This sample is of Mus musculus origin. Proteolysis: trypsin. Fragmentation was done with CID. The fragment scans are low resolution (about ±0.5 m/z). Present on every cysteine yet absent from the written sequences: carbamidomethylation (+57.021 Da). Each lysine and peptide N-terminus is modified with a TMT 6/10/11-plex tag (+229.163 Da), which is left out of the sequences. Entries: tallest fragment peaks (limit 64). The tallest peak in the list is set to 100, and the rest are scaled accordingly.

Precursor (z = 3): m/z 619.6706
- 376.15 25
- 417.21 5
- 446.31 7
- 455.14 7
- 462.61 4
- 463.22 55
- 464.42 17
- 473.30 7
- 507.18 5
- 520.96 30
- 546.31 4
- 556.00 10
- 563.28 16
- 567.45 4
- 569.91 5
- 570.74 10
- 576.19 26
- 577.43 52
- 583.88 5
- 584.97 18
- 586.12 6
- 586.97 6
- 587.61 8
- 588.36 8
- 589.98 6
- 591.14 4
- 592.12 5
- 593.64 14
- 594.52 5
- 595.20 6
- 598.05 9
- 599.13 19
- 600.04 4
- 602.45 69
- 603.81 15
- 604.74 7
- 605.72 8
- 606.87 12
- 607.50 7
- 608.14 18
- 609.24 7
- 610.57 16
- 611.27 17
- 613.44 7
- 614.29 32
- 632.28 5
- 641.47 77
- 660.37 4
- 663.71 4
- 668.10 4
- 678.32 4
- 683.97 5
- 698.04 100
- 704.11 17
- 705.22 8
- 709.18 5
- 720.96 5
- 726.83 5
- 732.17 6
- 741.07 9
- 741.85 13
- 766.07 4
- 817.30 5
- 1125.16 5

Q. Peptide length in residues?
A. Residue count: 11.

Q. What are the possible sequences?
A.
1. DYHTYMLQISK	99%

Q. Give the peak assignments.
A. 698.04 -> b9++; 641.47 -> b8++; 463.22 -> y2; 577.43 -> b7++; 520.96 -> b6++; 576.19 -> y3; 376.15 -> y1; 464.42 -> y2 iso1; 704.11 -> y4; 741.85 -> b10++; 606.87 -> y8++; 556.00 -> y7++; 705.22 -> y4 iso1; 455.14 -> b5++; 817.30 -> y5